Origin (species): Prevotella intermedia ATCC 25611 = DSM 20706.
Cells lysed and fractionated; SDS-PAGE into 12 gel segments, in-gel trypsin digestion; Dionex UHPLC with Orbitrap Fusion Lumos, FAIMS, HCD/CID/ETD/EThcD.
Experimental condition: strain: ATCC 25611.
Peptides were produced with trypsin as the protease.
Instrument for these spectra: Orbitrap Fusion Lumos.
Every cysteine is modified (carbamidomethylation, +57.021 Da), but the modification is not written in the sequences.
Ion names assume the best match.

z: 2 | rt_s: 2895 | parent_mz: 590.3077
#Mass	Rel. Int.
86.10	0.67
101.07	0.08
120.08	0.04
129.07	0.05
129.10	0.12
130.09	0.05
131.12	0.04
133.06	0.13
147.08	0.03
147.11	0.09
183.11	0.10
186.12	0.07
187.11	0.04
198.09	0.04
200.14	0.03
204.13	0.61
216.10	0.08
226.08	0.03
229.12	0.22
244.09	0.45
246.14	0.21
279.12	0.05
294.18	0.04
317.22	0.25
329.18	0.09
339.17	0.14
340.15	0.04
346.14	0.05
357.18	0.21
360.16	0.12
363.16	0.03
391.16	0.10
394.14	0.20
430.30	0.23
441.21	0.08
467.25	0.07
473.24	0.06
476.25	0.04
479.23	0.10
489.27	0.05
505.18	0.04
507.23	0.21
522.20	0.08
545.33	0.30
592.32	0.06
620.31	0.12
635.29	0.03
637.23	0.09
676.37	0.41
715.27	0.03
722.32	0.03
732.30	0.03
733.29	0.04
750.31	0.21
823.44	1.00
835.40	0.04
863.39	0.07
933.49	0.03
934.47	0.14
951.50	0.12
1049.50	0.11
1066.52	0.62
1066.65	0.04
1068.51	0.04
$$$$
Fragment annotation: 147.11 -> y1 +K, 204.13 -> y2 +G, 317.22 -> y3 +I, 430.30 -> y4 +L, 545.33 -> y5 +D, 676.37 -> y6 +M, 823.44 -> y7 +F, 951.50 -> y8 +Q, 476.25 -> y8^2, 1066.52 -> y9 +D, 229.12 -> b2 +LD, 357.18 -> b3 +Q, 635.29 -> b5 +FM, 750.31 -> b6 +D, 863.39 -> b7 +L, 129.10 -> y1-H2O, 130.09 -> y1-NH3, 186.12 -> y2-H2O, 187.11 -> y2-NH3, 933.49 -> y8-H2O, 934.47 -> y8-NH3, 467.25 -> y8-H2O^2, 1049.50 -> y9-NH3, 339.17 -> b3-H2O, 340.15 -> b3-NH3, 732.30 -> b6-H2O, 733.29 -> b6-NH3, 329.18 -> a3, 722.32 -> a6, 835.40 -> a7, 216.10 -> int. DQ-CO, 244.09 -> int. DQ, 279.12 -> int. FM, 360.16 -> int. MDL, 391.16 -> int. DQF, 394.14 -> int. FMD, 473.24 -> int. MDLI, 507.23 -> int. FMDL, 522.20 -> int. DQFM, 86.10 -> imm L/I, 101.07 -> imm Q, 120.08 -> imm F
Best match: LDQFMDLIGK
Certainty: high
Mods: none
Matched intensity: 84%
Bonds covered: 9 of 9
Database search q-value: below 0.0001
Order taken from the database: none